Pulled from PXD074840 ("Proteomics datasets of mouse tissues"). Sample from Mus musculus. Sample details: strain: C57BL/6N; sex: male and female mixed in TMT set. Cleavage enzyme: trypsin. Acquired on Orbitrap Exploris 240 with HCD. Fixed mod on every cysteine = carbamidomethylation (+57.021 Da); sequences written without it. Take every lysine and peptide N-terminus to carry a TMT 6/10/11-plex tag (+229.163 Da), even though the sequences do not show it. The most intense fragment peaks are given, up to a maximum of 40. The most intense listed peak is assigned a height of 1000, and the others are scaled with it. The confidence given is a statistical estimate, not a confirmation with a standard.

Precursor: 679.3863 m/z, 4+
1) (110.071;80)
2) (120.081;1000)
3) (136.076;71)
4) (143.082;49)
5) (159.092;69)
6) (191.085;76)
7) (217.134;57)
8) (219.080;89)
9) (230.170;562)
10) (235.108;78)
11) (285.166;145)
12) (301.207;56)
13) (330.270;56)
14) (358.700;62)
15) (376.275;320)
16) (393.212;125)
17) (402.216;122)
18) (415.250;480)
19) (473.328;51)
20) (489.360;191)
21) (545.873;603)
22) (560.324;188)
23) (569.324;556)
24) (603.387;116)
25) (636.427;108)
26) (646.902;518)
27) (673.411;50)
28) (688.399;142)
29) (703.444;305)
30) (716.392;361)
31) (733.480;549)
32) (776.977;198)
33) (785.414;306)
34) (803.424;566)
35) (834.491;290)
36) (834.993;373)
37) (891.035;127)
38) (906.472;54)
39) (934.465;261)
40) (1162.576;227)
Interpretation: ANPGFSMLDFLSDKPFIK
ID confidence: 0.99
Formula: C119[13C]12H203N24[15N]3O32S
Precursor mass error: +1.4 ppm
Intensity explained: 91%
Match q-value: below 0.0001
Protein: Adipocyte plasma membrane-associated protein (Apmap, Q9D7N9)
Position in protein: 324-341
Stretches of unproven order: P3-G4
Explained peaks: 120.081 is Imm-F | 191.085 is int SM-CO | 219.080 is int SM | 230.170 is cleaved tag | 235.108 is int FS | 301.207 is b1 | 376.275 is y1 | 415.250 is b2 | 489.360 is y2 | 545.873 is y5++ | 560.324 is int SDK | 569.324 is b4 | 603.387 is y6++ | 636.427 is y3 | 646.902 is y7++ | 673.411 is int LSDK | 688.399 is a5 | 703.444 is y8++ | 716.392 is b5 | 733.480 is y4 | 776.977 is y9++ | 785.414 is b6-H2O | 803.424 is b6 | 834.491 is y10++ | 834.993 is y10++ 13C | 891.035 is y11++ | 906.472 is a7 | 934.465 is b7 | 1162.576 is b9